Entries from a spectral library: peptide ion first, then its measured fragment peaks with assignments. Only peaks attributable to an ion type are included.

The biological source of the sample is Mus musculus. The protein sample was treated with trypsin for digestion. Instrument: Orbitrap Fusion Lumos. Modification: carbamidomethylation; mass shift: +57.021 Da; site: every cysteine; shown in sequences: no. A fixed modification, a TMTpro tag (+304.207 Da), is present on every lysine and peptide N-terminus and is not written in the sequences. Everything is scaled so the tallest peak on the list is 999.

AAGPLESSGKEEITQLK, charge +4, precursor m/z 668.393
```
MZ=230.11|INT=46 <internal TQ>
MZ=259.09|INT=34 <internal EE>
MZ=305.21|INT=116 <tag ion>
MZ=340.19|INT=29 <internal PLE>
MZ=348.26|INT=28 <a1>
MZ=376.25|INT=132 <b1>
MZ=447.29|INT=146 <b2>
MZ=451.32|INT=556 <y1>
MZ=490.33|INT=50 <internal GK>
MZ=504.31|INT=999 <b3>
MZ=564.40|INT=332 <y2>
MZ=577.36|INT=49 <internal SGK>
MZ=601.36|INT=237 <b4>
MZ=619.37|INT=51 <internal GKE>
MZ=664.40|INT=47 <internal SSGK>
MZ=675.43|INT=69 <y3-17>
MZ=686.45|INT=110 <a5>
MZ=692.46|INT=102 <y3>
MZ=706.41|INT=29 <internal SGKE>
MZ=714.45|INT=334 <b5>
MZ=748.42|INT=67 <internal GKEE>
MZ=793.51|INT=144 <y4>
MZ=843.49|INT=160 <b6>
MZ=930.52|INT=32 <b7>
MZ=1506.87|INT=66 <b10>
MZ=1635.92|INT=53 <b11>
MZ=1654.00|INT=26 <y9>
MZ=1736.96|INT=48 <a12>
MZ=1764.96|INT=143 <b12>
MZ=1878.04|INT=27 <b13>
```
Conf.: 0.99

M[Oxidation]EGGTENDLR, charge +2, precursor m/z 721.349
```
MZ=158.09|INT=59 <y1-17>
MZ=175.12|INT=268 <y1>
MZ=271.18|INT=77 <y2-17>
MZ=288.20|INT=999 <y2>
MZ=305.21|INT=86 <tag ion>
MZ=517.27|INT=73 <y4>
MZ=517.29|INT=31 <b2-64>
MZ=631.34|INT=30 <b4-64>
MZ=732.38|INT=38 <b5-64>
MZ=861.41|INT=193 <y8>
MZ=972.44|INT=40 <y9-18>
MZ=990.45|INT=88 <y9>
MZ=1090.49|INT=169 <b8-64>
```
Conf.: 0.99